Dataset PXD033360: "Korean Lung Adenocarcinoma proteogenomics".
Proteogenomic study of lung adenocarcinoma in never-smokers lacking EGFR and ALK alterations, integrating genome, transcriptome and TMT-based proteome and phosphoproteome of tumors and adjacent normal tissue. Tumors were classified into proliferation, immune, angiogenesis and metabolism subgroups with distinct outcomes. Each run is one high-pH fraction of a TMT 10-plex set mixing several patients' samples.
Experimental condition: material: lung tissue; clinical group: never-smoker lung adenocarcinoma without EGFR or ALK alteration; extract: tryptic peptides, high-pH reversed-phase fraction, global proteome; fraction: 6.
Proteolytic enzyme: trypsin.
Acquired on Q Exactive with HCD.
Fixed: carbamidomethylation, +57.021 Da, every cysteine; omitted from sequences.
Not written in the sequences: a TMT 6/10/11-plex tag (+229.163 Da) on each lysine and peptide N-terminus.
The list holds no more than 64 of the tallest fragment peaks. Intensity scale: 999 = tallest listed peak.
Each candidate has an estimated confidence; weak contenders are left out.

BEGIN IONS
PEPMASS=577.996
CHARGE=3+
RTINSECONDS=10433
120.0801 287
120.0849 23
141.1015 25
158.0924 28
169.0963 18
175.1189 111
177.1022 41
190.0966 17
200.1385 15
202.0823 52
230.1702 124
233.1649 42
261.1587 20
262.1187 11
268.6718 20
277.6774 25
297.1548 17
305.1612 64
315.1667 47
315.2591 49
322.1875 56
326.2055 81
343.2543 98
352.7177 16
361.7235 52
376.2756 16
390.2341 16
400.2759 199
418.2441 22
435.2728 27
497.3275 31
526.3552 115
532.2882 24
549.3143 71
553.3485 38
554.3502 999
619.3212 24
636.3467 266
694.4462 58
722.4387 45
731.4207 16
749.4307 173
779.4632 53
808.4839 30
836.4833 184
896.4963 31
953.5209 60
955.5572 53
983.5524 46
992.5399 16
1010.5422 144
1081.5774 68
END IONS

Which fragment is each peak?
175.1189 → y1+
322.1875 → y2+
435.2728 → y3+
549.3143 → y4+
636.3467 → y5+
749.4307 → y6+
896.4963 → y7+
953.5209 → y8+
1010.5422 → y9+
1081.5774 → y10+
343.2543 → b1+
400.2759 → b2+
497.3275 → b3+
554.3502 → b4+
722.4387 → b6+
779.4632 → b7+
836.4833 → b8+
983.5524 → b9+
158.0924 → y1-NH3+
305.1612 → y2-NH3+
418.2441 → y3-NH3+
532.2882 → y4-NH3+
619.3212 → y5-NH3+
731.4207 → y6-H2O+
992.5399 → y9-H2O+
315.2591 → a1+
526.3552 → a4+
694.4462 → a6+
808.4839 → a8+
955.5572 → a9+
141.1015 → int(PA-CO)
169.0963 → int(PA)
202.0823 → int(SN)
233.1649 → int(FL-CO)
261.1587 → int(FL)
262.1187 → int(GGF)
297.1548 → int(LSN-H2O)
315.1667 → int(LSN)
120.0801 → imm F
230.1702 → tag ion

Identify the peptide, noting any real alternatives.
LGPGPAGGFLSNLFR
Certainty: confident
Alternatives: nothing close

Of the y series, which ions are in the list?
y1, y2, y3, y4, y5, y6, y7, y8, y9 and y10.